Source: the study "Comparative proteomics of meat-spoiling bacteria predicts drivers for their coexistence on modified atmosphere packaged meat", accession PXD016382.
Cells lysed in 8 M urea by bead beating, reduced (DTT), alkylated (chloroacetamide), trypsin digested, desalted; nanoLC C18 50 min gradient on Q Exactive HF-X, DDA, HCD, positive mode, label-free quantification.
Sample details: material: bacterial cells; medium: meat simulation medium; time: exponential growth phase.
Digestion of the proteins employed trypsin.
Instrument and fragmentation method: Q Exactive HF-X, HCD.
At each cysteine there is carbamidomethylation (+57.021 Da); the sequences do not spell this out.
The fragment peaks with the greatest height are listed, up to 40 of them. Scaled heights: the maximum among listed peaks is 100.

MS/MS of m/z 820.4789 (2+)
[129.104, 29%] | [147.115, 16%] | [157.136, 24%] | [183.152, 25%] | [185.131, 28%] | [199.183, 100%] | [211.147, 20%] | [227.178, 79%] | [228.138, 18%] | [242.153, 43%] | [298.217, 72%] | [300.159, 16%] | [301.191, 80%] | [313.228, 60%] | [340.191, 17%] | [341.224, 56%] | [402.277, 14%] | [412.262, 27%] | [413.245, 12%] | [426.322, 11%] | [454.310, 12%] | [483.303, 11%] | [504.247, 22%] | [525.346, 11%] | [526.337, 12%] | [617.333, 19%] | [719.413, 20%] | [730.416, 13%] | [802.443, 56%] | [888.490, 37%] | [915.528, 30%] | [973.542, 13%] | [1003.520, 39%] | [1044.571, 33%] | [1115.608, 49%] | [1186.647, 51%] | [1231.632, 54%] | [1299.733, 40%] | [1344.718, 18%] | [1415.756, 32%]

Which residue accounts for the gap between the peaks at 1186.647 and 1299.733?
A gap of 113.086 fits leucine or isoleucine (L/I), residue mass 113.084.

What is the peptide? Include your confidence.
LAGVLAAELGEDVALAK
Posterior probability: 0.99

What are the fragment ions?
129.104 y1-H2O; 147.115 y1; 157.136 a2; 185.131 b2; 228.138 internal AGV; 242.153 b3; 300.159 internal ELG; 313.228 y3-H2O; 341.224 b4; 402.277 y4; 454.310 b5; 525.346 b6; 719.413 y15-H2O++; 802.443 y8; 915.528 y9; 1044.571 y10; 1115.608 y11; 1186.647 y12; 1299.733 y13

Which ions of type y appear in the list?
y1, y4, y8, y9, y10, y11, y12 and y13.

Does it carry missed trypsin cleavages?
No missed cleavages.

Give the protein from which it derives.
Ribonuclease Y (rny, A0AAW8RCZ2, Carnobacterium divergens), residues 345 to 361.